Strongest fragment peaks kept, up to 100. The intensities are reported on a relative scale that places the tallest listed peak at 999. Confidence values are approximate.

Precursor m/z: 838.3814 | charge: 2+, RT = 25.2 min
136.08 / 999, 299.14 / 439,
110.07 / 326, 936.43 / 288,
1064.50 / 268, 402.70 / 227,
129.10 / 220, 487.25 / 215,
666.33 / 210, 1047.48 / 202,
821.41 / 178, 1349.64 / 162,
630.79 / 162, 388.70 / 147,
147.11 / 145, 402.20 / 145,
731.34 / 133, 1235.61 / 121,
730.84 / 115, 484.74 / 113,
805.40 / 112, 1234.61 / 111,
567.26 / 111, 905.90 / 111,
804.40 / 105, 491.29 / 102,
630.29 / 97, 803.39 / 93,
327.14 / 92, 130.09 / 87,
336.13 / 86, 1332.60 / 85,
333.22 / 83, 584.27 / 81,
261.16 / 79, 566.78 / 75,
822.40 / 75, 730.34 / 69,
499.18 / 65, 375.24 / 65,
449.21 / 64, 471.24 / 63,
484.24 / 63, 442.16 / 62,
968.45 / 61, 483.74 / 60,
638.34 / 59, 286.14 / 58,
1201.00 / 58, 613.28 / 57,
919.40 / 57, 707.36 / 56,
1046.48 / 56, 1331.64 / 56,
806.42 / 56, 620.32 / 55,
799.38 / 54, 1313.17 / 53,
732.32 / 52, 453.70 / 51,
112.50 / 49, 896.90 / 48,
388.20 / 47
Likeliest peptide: YYN[Deamidated]GLQDNSEGTSVK
Match probability: 99%
Modified residues: deamidation on N3
Formula: C71H106N18O29
Error: +6.5 ppm
Backbone bonds with an ion: 11 of 14
Source protein: Mitochondrial translation factor 2 (MTF2, P10849)
Species: Saccharomyces cerevisiae
Peak assignments: imm(Y) at 136.08, a2 at 299.14, y9 at 936.43, y10 at 1064.50, y1-H2O at 129.10, y10-NH3 at 1047.48, y8 at 821.41, y13 at 1349.64, y1 at 147.11, y8-H2O++ at 402.20, y12 M+1 at 1235.61, y12 at 1234.61, y5 at 491.29, y8-H2O at 803.39, b2 at 327.14, y1-NH3 at 130.09, y13-NH3 at 1332.60, y3 at 333.22, b4 at 499.18, internal YN[Deamidated]GL at 449.21, b3 at 442.16, internal N[Deamidated]GL at 286.14, y9-NH3 at 919.40, y7 at 707.36, y10-H2O at 1046.48, y13-H2O at 1331.64, y6 at 620.32

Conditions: The sample was sourced from Saccharomyces cerevisiae. The study screens AMPylated (and phosphorylated) proteins in yeast mitochondria from wild-type cells and cells lacking the SelO-family AMPylase Fmp40. Percoll-purified mitochondria from both strains were analysed label-free, alongside Trx3-myc pull-downs from both backgrounds. A role for Atp16 serine 29 modification in ATP synthase coupling was then tested with point mutants. The sample: material: mitochondria; genotype: fmp40 deletion; method: Orbitrap Exploris 480, DDA positive mode. Enzyme used for proteolysis: trypsin. Ions fragmented via HCD.